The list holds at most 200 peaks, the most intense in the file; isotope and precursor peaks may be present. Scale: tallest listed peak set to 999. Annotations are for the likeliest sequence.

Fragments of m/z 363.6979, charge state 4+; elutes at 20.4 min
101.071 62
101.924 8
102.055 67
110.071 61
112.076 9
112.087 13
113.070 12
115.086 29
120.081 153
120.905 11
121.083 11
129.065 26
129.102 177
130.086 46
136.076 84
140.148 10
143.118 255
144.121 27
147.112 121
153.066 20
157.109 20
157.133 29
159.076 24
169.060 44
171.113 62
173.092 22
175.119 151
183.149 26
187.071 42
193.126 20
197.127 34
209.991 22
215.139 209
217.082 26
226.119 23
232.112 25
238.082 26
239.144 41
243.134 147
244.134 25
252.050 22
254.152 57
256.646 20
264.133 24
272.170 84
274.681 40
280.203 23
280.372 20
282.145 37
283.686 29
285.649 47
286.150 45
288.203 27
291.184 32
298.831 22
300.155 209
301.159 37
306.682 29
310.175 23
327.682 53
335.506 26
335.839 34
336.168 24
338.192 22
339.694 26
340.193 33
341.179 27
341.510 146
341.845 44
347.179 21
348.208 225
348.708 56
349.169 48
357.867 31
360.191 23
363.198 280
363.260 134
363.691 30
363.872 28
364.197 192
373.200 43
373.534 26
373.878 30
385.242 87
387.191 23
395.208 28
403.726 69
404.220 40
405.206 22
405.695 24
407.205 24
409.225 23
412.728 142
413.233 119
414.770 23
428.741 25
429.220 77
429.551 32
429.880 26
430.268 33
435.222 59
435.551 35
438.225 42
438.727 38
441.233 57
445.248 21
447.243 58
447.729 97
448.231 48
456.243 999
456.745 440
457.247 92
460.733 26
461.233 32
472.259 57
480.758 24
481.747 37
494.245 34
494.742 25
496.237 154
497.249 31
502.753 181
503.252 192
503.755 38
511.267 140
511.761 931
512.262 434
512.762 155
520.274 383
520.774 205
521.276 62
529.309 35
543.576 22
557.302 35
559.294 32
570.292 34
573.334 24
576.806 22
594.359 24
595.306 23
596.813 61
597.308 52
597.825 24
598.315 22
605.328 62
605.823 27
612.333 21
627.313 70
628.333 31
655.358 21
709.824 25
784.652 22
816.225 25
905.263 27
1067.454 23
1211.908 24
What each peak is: {"175.119": "y1", "288.203": "y2", "291.184": "y4^2", "348.208": "y5^2", "412.728": "y6^2", "456.243": "y7^2", "520.274": "y8^2", "347.179": "y8^3", "605.328": "y10^2", "243.134": "b2", "300.155": "b3", "628.333": "b6", "157.109": "y1-18", "339.694": "y5-17^2", "403.726": "y6-18^2", "404.220": "y6-17^2", "447.243": "y7-18^2", "447.729": "y7-17^2", "511.267": "y8-18^2", "511.761": "y8-17^2", "596.813": "y10-17^2", "282.145": "b3-18", "215.139": "a2", "143.118": "int GL-28", "159.076": "int EG-28", "169.060": "int EG-18", "171.113": "int GL", "187.071": "int EG", "217.082": "int SE", "101.071": "immonium Q", "102.055": "immonium E", "110.071": "immonium H", "112.087": "immonium R-17", "144.121": "int GL-28 isotope", "301.159": "b3 isotope", "348.708": "y5^2 isotope", "413.233": "y6^2 isotope", "448.231": "y7-17^2 isotope", "456.745": "y7^2 isotope", "457.247": "y7^2 2nd isotope", "512.262": "y8-17^2 isotope", "512.762": "y8-17^2 2nd isotope", "520.774": "y8^2 isotope", "521.276": "y8^2 2nd isotope"}
Best hit: LEGLQSENHRLR 0.99
Modifications: none
Molecular formula: C60H102N22O20
Neutral mass: 1450.762 Da
Order taken from the database: L1-E2, H9-R10

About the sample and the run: The sample: run type: standard. Ion dissociation was performed by HCD. Source: synthetic peptides.